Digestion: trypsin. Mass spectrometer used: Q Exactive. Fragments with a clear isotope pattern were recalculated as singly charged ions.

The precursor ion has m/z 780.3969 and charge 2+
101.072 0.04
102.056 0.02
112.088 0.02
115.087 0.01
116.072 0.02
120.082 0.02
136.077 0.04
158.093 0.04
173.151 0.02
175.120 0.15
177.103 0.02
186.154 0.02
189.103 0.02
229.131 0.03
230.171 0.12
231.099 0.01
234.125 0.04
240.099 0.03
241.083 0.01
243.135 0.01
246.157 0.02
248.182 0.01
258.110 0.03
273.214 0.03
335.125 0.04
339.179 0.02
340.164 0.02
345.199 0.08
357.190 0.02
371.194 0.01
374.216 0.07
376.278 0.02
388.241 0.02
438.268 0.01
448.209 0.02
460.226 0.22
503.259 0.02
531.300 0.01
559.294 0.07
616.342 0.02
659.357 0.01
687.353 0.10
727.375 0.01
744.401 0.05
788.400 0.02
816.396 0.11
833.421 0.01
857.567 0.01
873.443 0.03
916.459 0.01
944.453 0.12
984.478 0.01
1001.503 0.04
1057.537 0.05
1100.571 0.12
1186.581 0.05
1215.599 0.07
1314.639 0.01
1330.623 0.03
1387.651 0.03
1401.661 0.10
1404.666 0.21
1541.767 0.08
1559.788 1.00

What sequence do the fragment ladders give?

The precursor is at m/z 780.3969, its charge is 2+, and its neutral mass is 1558.779 Da.

y-ion series, C-terminus onward, starting at 19.018 (water plus a proton):
y1 175.120: +156.102 = R
y2 246.157: +71.037 = A
y3 374.216: +128.059 = Q
y4 503.259: +129.043 = E
y5 616.342: +113.083 = L/I
y6 744.401: +128.059 = Q
y7 873.443: +129.042 = E
y8 1001.503: +128.060 = Q
y9 1100.571: +99.068 = V
y10 1215.599: +115.028 = D
Beyond the last y ion, up to the whole peptide (MH+): 344.19 = D with the terminal +229.16

For the b series, read from the N-terminus and start from a proton (1.007):
b1 345.199: +344.192 = D with the terminal +229.16
b2 460.226: +115.027 = D
b3 559.294: +99.068 = V
b4 687.353: +128.059 = Q
b5 816.396: +129.043 = E
b6 944.453: +128.057 = Q
b7 1057.537: +113.084 = L/I
b8 1186.581: +129.044 = E
b9 1314.639: +128.058 = Q
What remains between the final b ion and the whole peptide (MH+, less water)? 227.14 = a gap (could be A + R, or L/I + N, or Q + V, in either order)

The spectrum matches [TMT6plex]-DDVQEQLEQAR, whose calculated mass is 1558.779 Da. Caveat: nothing in these steps tells L from I.

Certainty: 99%
Fragment annotation: 101.072 Imm-Q; 102.056 Imm-E; 112.088 Imm-R-NH3; 158.093 y(1)-NH3; 175.120 y(1); 229.131 y(2)-NH3; 230.171 whole tag; 240.099 int QE-H2O; 243.135 int LE; 246.157 y(2); 258.110 int QE; 345.199 b(1); 357.190 y(3)-NH3; 371.194 int EQL; 374.216 y(3); 460.226 b(2); 503.259 y(4); 531.300 a(3); 559.294 b(3); 616.342 y(5); 659.357 a(4); 687.353 b(4); 727.375 y(6)-NH3; 744.401 y(6); 788.400 a(5); 816.396 b(5); 873.443 y(7); 916.459 a(6); 944.453 b(6); 984.478 y(8)-NH3; 1001.503 y(8); 1057.537 b(7); 1100.571 y(9); 1186.581 b(8); 1215.599 y(10); 1314.639 b(9); 1559.788 prec